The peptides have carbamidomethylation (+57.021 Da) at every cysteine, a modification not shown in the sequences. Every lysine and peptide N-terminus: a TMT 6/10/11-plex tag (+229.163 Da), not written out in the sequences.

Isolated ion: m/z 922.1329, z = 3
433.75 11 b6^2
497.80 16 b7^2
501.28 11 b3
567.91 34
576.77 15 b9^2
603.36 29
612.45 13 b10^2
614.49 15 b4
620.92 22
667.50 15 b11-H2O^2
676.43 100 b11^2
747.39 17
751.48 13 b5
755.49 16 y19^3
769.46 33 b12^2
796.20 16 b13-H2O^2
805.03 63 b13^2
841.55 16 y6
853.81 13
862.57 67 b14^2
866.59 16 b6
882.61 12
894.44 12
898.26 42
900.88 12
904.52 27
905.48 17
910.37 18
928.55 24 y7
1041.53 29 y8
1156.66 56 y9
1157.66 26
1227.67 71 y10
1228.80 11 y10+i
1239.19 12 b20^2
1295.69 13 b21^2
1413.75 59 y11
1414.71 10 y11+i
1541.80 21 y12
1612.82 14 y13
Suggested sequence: AVTLHDQGTAQWADLSS(fo)QFYLR, probability 0.65 / AVTLHDQGTAQWADLS(fo)SQFYLR, probability 0.20
The fragments leave the site open.
Taxon: Homo sapiens | Neutral mass: 2763.377 Da

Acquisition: The biological source of the sample is Homo sapiens. Proteolytic enzyme: trypsin. The measurements used Orbitrap Fusion Lumos as the mass spectrometer and CID for fragmentation. Fragment tolerance: 0.5 m/z.